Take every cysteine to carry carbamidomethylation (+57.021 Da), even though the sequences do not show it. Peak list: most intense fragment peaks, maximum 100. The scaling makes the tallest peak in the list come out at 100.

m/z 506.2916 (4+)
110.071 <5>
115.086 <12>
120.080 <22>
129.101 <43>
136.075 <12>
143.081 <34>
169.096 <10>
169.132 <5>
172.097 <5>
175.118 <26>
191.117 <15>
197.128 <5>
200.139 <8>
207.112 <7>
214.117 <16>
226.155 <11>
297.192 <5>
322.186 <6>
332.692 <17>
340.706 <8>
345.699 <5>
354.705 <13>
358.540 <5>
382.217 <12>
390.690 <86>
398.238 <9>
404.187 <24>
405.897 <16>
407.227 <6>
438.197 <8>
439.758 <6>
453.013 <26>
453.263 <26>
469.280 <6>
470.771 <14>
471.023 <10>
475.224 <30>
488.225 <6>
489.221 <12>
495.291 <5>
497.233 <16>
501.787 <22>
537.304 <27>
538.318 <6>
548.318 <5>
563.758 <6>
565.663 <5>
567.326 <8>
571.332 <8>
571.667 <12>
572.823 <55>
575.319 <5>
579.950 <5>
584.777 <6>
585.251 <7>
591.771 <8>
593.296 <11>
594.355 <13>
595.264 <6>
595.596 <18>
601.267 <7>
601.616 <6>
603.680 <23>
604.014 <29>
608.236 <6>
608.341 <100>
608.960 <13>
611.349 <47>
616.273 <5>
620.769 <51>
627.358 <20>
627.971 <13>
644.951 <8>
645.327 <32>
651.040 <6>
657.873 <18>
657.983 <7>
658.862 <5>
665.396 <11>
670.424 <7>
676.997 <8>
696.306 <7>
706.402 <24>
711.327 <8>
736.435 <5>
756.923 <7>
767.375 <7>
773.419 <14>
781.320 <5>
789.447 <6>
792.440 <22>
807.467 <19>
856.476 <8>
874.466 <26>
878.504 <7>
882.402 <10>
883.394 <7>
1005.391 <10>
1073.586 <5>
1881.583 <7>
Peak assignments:
- y1 +R, 175.118
- y4 +GGD, 404.187
- y5 +A, 475.224
- y7 +GL, 645.327
- y8 +K, 773.419
- y9 +T, 874.466
- y10^2 +K, 501.787
- y11^2 +A, 537.304
- y11^3, 358.540
- y12^2 +A, 572.823
- y12^3, 382.217
- y13^2 +A, 608.341
- y13^3, 405.897
- y14^2 +V, 657.873
- y15^2 +P, 706.402
- y16^2 +T, 756.923
- y17^2 +A, 792.440
- y18^3 +K, 571.332
- y19^3 +P, 603.680
- y19^4, 453.013
- y20^3 +A, 627.358
- y20^4, 470.771
- y21^3 +A, 651.040
- b2 +AA, 143.081
- b3 +A, 214.117
- b7, 611.349
- b8^2 +P, 354.705
- b9 +V, 807.467
- b10 +A, 878.504
- b10^2, 439.758
- b8-18^2, 345.699
- a2, 115.086
- internal-AP, 169.096
- internal-PV-28, 169.132
- internal-PV, 197.128
- internal-KA, 200.139
- internal-PK, 226.155
- internal-APK, 297.192
- internal-PKAT, 398.238
- internal-PKATP, 495.291
- internal-PKATPV, 594.355
- y19^4+i, 453.263
- y20^4+i, 471.023
- y18^3+i, 571.667
- y19^3+i, 604.014
Best hit: AAAPKATPVAAAKTKGLAGGDR [secure]
Mods: none
Chemical formula: C87H152N28O27
Monoisotopic mass: 2021.1382 Da
Error: -0.4 ppm
Matched intensity: 59%
Backbone bonds with an ion: 18 of 21
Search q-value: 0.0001
Protein's organism: Homo sapiens
Measured neutral mass: 2021.137 Da

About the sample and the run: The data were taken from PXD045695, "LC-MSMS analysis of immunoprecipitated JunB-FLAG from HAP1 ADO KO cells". Sample from Homo sapiens. Recorded for this sample: strain: HAP1; material: cells; genotype: ADO knockout, transfected with JUNB-FLAG plasmid; health: chronic myelogenous leukemia derived cell line; treatment: non-targeting control siRNA; dose: 25 nM siRNA; medium: IMDM; extract: JUNB-FLAG immunoprecipitation (Flag-Trap), Arg-C digest. Instrument = Orbitrap Eclipse; fragmentation = HCD.